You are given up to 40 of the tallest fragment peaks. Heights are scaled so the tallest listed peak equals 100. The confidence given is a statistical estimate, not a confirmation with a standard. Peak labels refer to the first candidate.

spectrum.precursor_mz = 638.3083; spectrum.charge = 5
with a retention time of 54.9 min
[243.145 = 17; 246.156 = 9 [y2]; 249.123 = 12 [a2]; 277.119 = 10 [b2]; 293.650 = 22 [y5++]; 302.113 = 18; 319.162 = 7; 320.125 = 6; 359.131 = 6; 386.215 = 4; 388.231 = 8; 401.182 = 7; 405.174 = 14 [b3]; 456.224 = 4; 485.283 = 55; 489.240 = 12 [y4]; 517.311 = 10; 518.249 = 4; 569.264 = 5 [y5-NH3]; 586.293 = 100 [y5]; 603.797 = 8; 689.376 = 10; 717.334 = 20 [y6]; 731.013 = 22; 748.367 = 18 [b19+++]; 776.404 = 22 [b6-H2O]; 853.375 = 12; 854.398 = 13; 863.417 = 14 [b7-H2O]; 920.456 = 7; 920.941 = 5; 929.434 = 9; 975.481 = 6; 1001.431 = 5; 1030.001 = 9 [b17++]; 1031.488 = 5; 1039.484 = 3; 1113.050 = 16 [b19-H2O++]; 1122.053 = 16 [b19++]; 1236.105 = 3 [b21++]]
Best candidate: FEQIYLSKPTHWERDGAPSPMMPNEAR
Reliability: 90%
Mass error: +1.1 ppm | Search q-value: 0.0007 | Measured neutral mass: 3186.505 Da

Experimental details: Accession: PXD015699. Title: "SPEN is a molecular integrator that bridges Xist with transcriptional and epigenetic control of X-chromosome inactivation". The sample was prepared from Mus musculus. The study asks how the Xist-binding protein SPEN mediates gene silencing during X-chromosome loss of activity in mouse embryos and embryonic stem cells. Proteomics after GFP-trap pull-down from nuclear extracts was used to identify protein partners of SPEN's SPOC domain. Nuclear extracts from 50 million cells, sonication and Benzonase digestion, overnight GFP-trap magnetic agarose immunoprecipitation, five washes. The sample: material: nuclear extract; extract: GFP-trap immunoprecipitate. Peptides were generated by digestion with trypsin. The instrument was Q Exactive HF-X, and the fragmentation method was HCD.